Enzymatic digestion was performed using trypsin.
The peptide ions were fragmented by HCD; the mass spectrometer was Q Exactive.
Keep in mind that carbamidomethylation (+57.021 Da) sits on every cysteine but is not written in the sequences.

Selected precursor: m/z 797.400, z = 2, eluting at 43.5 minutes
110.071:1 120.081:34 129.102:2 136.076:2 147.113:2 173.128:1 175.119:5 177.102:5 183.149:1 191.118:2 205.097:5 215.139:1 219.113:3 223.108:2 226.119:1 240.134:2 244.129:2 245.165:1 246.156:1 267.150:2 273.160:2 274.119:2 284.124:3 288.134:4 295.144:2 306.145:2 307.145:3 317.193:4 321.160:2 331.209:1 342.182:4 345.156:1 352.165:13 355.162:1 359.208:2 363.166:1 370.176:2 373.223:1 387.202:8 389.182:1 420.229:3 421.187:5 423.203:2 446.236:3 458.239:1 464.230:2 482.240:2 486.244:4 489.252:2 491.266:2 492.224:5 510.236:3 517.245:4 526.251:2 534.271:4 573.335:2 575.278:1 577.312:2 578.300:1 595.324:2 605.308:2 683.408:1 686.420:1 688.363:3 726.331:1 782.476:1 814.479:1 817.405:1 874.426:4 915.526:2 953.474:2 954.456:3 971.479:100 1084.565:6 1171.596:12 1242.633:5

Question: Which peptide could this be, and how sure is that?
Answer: GFFASIPGELEEAAR (prob. 99%)

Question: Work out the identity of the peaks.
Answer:
y9: 971.479
imm(F): 120.081
b3: 352.165
y11: 1171.596
y10: 1084.565
b2: 205.097
y1: 175.119
b5-H2O: 492.224
y12: 1242.633
a2: 177.102
y10-NH3++: 534.271
int(FAS-H2O): 288.134
y8: 874.426
y3: 317.193
y9++: 486.244
b5: 510.236
y9-NH3: 954.456
y4: 446.236
y6: 688.363
int(FA): 219.113
int(PGE): 284.124
b6-H2O: 605.308
b4: 423.203
int(FF-CO): 267.150
int(FAS): 306.145
y9-H2O: 953.474
a5: 482.240
int(FF): 295.144
int(PGELE): 526.251
int(FA-CO): 191.118
y7: 817.405
y2: 246.156
y5: 575.278